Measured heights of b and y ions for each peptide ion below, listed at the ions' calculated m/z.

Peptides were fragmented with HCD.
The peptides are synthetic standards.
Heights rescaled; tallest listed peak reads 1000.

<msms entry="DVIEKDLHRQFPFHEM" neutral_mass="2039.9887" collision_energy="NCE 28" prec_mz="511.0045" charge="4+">
<mz>150.058 215.103 279.101 328.187 330.644 410.194 416.160 447.889 461.246 528.930 546.258 571.944 588.306 609.638 614.788 631.320 642.661 660.281 671.330 691.365 700.351 728.843 792.891 813.435 857.412</mz>
<h>50 120 30 10 10 20 20 170 20 60 20 160 170 1000 50 30 40 40 30 10 70 60 100 50 50</h>
<annotation>"y1" "b2" "y2" "b3" "y5++" "y9+++" "y3" "y10+++" "b11+++" "y12+++" "y8++" "y13+++" "b14+++" "y14+++" "y9++" "b15+++" "y15+++" "y5" "y10++" "b11++" "b6" "y11++" "y12++" "b7" "y13++"</annotation>
</msms>

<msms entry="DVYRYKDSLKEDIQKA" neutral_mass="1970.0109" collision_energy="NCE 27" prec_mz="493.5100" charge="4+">
<mz>215.103 218.150 466.574 504.916 516.290 573.804 574.320 585.297 586.312 634.835</mz>
<h>154 154 77 154 77 154 154 154 1000 77</h>
<annotation>"b2" "y2" "b11+++" "b12+++" "y9++" "y10++" "y5" "b14+++" "y14+++" "b10++"</annotation>
</msms>

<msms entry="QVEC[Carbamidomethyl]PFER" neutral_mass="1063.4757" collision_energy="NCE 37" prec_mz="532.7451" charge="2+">
<mz>175.119 228.134 274.645 304.162 354.660 357.177 451.230 548.283 708.313 837.356 936.424</mz>
<h>340 50 110 100 20 40 130 1000 450 760 80</h>
<annotation>"y1" "b2" "y4++" "y2" "y5++" "b3" "y3" "y4" "y5" "y6" "y7"</annotation>
</msms>

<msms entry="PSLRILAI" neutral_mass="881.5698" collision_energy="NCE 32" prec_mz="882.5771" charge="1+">
<mz>185.092 298.176 454.277 567.361 585.408 680.445 698.492 751.482</mz>
<h>137 123 1000 247 137 192 110 726</h>
<annotation>"b2" "b3" "b4" "b5" "y5" "b6" "y6" "b7"</annotation>
</msms>

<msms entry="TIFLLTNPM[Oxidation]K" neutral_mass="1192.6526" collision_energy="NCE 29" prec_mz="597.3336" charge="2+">
<mz>147.113 215.139 294.148 360.191 362.207 391.201 475.292 490.268 505.244 606.292 719.376 832.460 979.528</mz>
<h>40 790 30 10 420 470 130 50 180 470 770 400 1000</h>
<annotation>"y1" "b2" "y2" "y6++" "b3" "y3" "b4" "y8++" "y4" "y5" "y6" "y7" "y8"</annotation>
</msms>

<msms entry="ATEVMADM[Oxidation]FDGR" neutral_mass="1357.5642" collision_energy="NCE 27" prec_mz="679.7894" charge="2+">
<mz>173.092 175.119 232.140 302.135 347.167 401.203 414.171 479.691 494.236 529.226 532.244 593.747 603.281 641.271 644.271 718.308 756.298 827.335 865.343 958.376 1057.444 1186.487</mz>
<h>160 10 160 420 70 290 30 140 90 60 70 30 30 140 30 10 370 770 10 1000 330 150</h>
<annotation>"b2" "y1" "y2" "b3" "y3" "b4" "y7++" "y8++" "y4" "y9++" "b5" "y10++" "b6" "y5" "y11++" "b7" "y6" "y7" "b8" "y8" "y9" "y10"</annotation>
</msms>

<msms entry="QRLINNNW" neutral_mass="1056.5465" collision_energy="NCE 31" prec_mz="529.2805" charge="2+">
<mz>205.097 285.167 319.140 370.214 398.251 511.335 625.378 739.421 853.464</mz>
<h>350 190 200 170 180 580 570 630 1000</h>
<annotation>"y1" "b2" "y2" "b6++" "b3" "b4" "b5" "b6" "b7"</annotation>
</msms>

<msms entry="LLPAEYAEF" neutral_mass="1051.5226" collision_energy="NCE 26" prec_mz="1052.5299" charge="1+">
<mz>227.175 295.129 324.228 395.265 524.308 529.229 658.272 687.371 758.408 826.362 887.451 939.446</mz>
<h>20 20 20 20 120 50 30 180 210 1000 210 20</h>
<annotation>"b2" "y2" "b3" "b4" "b5" "y4" "y5" "b6" "b7" "y7" "b8" "y8"</annotation>
</msms>